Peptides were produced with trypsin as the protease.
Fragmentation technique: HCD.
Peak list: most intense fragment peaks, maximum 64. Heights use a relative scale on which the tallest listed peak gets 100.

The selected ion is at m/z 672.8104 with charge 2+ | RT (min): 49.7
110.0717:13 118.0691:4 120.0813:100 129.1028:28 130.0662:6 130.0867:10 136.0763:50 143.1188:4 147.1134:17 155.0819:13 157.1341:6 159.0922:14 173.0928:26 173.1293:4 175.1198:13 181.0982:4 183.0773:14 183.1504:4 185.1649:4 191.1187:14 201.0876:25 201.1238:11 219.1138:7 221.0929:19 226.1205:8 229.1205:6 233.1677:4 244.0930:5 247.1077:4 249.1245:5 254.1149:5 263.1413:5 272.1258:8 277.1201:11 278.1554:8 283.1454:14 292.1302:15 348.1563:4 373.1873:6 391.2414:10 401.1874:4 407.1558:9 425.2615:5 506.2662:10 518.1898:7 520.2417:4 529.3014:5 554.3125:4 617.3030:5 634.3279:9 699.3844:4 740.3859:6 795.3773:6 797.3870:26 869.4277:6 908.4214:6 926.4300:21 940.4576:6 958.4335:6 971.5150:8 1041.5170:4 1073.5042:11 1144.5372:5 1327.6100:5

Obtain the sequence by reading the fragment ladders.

The neutral mass of the precursor (m/z 672.8104, 2+) is 1343.606 Da.

Starting from water plus a proton (19.018), the y series reads from the C-terminus:
y1 147.1134: +128.0956 = K
y2 278.1554: +131.0420 = M
y3 391.2414: +113.0860 = L/I
y4 506.2662: +115.0248 = D
y5 634.3279: +128.0617 = Q
y6 797.3870: +163.0591 = Y
y7 926.4300: +129.0430 = E
y8 1073.5042: +147.0742 = F
y9 1144.5372: +71.0330 = A
End of the y ladder to MH+: 200.08 = tentatively A + E, or C + P, order unknown

b fragments, read from the N-terminus, starting with one proton (1.007):
b2 201.0876: +200.0803 = tentatively A + E, or C + P, order unknown
b3 272.1258: +71.0382 = A

These steps get as far as (200.0803 Da)AFEYQDLMK, leaving the gaps open. Read L as L or I.

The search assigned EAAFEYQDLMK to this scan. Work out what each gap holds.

EA weighs 200.080, for the gap of 200.0803.
The whole peptide comes to 1343.607 Da, against 1343.606 measured.

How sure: 0.99
Ion assignments:
y1	147.1134
y2	278.1554
y3	391.2414
y4	506.2662
y5	634.3279
y6	797.3870
y7	926.4300
y8	1073.5042
y9	1144.5372
b2	201.0876
b3	272.1258
y1-H2O	129.1028
y1-NH3	130.0867
y5-NH3	617.3030
y7-H2O	908.4214
b2-H2O	183.0773
b3-H2O	254.1149
b4-H2O	401.1874
a2	173.0928
internal AF-CO	191.1187
internal DL-CO	201.1238
internal AF	219.1138
internal DL	229.1205
internal QD	244.0930
internal FE-CO	249.1245
internal FE	277.1201
internal YQ	292.1302
internal AFE	348.1563
internal YQD	407.1558
internal YQDL	520.2417
imm. F	120.0813
imm. Y	136.0763